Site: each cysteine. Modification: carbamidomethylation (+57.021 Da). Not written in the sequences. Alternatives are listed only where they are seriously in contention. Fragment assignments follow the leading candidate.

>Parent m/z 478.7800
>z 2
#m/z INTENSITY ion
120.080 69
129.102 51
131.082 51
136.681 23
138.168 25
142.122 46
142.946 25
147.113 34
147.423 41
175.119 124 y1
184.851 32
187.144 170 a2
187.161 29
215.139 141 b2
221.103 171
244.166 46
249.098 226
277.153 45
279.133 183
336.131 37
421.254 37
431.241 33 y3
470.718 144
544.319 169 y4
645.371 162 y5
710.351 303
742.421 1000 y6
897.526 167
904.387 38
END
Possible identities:
1. ITPTLQQR (confident)
Modifications: none
Theoretical neutral mass: 955.5451 Da
Error: +0.4 ppm
Matched intensity: 50%
Bond coverage: 5 of 7
Stretches of unproven order: I1-T2

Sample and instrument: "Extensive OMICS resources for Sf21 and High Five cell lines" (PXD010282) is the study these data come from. The study's record names Spodoptera frugiperda and Trichoplusia ni. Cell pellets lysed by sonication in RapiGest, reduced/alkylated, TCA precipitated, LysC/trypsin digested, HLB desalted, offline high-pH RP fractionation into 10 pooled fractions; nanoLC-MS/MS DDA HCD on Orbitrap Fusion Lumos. Experimental condition: strain: High Five; material: cells; extract: tryptic peptides, high pH reversed-phase prefractionated; method: MaxQuant Andromeda peak list, HCD FTMS. Proteins were cut into peptides with trypsin. Charge deconvolution was applied to those fragments whose charge was readable.